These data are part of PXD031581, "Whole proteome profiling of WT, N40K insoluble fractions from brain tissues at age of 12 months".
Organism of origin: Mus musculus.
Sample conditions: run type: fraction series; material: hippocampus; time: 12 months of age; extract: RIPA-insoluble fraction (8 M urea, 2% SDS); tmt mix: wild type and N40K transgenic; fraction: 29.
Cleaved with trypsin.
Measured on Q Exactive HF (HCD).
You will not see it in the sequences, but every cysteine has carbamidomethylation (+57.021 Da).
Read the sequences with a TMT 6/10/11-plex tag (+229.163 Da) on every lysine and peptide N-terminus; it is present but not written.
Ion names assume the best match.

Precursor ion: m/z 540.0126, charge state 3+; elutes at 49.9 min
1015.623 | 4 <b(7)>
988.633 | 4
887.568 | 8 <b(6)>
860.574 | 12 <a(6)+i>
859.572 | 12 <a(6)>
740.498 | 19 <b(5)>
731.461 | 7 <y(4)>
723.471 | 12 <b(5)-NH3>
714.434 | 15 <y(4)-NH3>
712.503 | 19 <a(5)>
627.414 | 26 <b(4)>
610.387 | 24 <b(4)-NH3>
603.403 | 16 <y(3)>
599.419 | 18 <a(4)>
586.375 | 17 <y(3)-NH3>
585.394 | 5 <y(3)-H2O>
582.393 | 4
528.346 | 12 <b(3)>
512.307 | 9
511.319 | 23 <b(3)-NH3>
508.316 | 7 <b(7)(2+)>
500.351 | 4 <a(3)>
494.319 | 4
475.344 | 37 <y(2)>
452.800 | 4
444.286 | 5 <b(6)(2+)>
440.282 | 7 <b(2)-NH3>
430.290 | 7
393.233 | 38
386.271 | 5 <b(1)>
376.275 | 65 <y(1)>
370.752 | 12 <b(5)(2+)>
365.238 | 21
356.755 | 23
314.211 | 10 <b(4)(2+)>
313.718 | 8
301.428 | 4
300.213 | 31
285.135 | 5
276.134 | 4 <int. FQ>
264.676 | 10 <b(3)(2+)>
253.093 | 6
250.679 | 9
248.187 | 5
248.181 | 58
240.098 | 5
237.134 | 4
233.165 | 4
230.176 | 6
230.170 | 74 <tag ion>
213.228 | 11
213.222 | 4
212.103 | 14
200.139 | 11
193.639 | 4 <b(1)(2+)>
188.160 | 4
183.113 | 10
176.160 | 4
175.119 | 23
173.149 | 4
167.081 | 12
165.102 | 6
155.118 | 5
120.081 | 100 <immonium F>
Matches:
* RAAVLFQQVK - 99%
Mods: only the fixed ones; Formula: C69[13C]8H130N18[15N]2O17; Explained intensity: 62%; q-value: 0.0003; From protein: WD repeat-containing protein 7 (Wdr7, Q920I9); Neutral mass: 1617.016 Da; Residues the ladder does not order: none